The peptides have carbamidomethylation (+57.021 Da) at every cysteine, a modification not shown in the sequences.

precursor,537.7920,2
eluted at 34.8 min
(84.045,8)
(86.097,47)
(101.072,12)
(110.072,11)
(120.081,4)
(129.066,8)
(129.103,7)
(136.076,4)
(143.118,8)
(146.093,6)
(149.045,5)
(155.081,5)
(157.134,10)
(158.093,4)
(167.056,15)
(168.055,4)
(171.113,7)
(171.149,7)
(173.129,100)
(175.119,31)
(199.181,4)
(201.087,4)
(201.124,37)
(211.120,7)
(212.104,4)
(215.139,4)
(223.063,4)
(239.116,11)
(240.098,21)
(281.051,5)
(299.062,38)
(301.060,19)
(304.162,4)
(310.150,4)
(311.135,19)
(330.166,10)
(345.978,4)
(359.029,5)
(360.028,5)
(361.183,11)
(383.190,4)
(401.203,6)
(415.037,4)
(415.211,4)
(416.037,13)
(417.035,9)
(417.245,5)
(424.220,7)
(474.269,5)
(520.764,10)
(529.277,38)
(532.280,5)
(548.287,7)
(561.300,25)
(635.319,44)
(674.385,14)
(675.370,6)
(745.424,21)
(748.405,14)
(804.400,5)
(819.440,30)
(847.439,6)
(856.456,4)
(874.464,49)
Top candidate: TVEAISLGER
ID confidence: confident
Modifications: none | Source protein: ATP/GTP binding protein (Partial match) (FRAAL0472, Q0RTF2) | Taxon: Frankia alni | Measured neutral mass: 1073.569 Da
Peak assignments:
| m/z | ion |
|---|---|
| 173.129 | a2 |
| 874.464 | y8 |
| 86.097 | imm(L/I) |
| 529.277 | p-NH3^2 |
| 201.124 | b2 |
| 175.119 | y1 |
| 561.300 | y5 |
| 745.424 | y7 |
| 674.385 | y6 |
| 361.183 | y3 |
| 330.166 | b3 |
| 143.118 | LG-CO internal |
| 84.045 | imm(E-H2O) |
| 171.113 | LG internal |
| 401.203 | b4 |
| 474.269 | y4 |
| 856.456 | y8-H2O |
| 201.087 | EA internal |
| 383.190 | b4-H2O |
| 158.093 | y1-NH3 |
| 304.162 | y2 |
Apparently also in the isolation window: QQAISMLER (2+), giving y3 417.245, y4 548.287, y5 635.319, y6 748.405, y7 819.440

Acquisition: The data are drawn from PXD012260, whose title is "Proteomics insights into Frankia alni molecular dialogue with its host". Sample from Frankia alni ACN14a. Proteomic profiling of the nitrogen-fixing actinobacterium Frankia alni ACN14a to define proteins involved in its molecular dialogue with its actinorhizal plant host. Proteins briefly run into SDS-PAGE, excised as a single band, trypsin-digested; peptides analysed by nanoLC-MS/MS on a Q Exactive HF. Sample conditions: strain: ACN14a. Protein cleavage by trypsin.